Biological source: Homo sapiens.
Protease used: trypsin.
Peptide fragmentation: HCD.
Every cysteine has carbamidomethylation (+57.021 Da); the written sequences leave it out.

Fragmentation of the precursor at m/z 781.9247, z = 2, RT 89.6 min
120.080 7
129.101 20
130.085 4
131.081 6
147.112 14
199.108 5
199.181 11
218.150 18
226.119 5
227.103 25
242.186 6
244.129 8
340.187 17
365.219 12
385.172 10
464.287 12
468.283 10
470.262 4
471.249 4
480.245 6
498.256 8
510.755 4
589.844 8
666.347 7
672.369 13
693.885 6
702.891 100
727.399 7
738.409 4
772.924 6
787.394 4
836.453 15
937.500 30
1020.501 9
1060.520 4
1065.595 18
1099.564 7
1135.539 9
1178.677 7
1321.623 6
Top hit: SAPELKTGISDVFAK
Match probability: 99%
Mods: none; Monoisotopic mass: 1561.8352 Da; Precursor error: -0.2 ppm; Bonds covered: 11 of 14; Neutral mass: 1561.835 Da; Order not shown by the fragments: P3-E4, G8-I9, S10-D11
Ions assigned:
120.080 7 Imm-F
129.101 20 y1-H2O
130.085 4 y1-NH3
131.081 6 a2
147.112 14 y1
199.108 5 int(PE-CO)
199.181 11 ?
218.150 18 y2
226.119 5 ?
227.103 25 int(PE)
242.186 6 int(LK)
244.129 8 ?
340.187 17 int(PEL)
365.219 12 y3
385.172 10 b4
464.287 12 y4
468.283 10 int(PELK)
470.262 4 a5
471.249 4 ?
480.245 6 b5-H2O
498.256 8 b5
510.755 4 ?
589.844 8 y11(2+)
666.347 7 y6
672.369 13 ?
693.885 6 y13-H2O(2+)
702.891 100 y13(2+)
727.399 7 b7
738.409 4 y14(2+)
772.924 6 p-H2O(2+)
787.394 4 ?
836.453 15 y8
937.500 30 y9
1020.501 9 ?
1060.520 4 ?
1065.595 18 y10
1099.564 7 b11
1135.539 9 ?
1178.677 7 y11
1321.623 6 ?